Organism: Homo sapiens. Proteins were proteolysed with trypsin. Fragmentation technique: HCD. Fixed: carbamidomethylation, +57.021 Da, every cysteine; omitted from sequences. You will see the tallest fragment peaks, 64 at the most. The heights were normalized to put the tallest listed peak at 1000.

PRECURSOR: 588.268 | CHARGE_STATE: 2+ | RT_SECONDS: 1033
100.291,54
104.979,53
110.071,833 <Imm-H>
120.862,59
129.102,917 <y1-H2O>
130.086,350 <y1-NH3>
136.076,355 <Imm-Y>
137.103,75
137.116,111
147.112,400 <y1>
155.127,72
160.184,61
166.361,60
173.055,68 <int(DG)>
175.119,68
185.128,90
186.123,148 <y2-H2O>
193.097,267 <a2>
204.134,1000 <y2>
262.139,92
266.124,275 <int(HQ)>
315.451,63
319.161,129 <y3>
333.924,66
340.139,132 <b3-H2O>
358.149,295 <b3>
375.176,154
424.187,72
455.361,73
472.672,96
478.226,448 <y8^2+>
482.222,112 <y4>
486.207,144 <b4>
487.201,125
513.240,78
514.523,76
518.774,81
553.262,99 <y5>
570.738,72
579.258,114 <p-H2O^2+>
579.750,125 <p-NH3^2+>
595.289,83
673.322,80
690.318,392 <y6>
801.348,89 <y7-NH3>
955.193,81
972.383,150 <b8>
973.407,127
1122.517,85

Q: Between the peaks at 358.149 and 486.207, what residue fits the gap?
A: Difference 128.058, in line with glutamine (Q) (residue mass 128.059).

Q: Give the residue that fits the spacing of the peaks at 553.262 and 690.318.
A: The interval measures 137.056 and matches histidine (H), residue mass 137.059.

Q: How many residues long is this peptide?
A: Its length is 10 residues.

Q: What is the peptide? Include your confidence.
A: GYHQHAYDGK
Probability correct: 0.99

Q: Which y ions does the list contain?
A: y1, y2, y3, y4, y5, y6 and y8.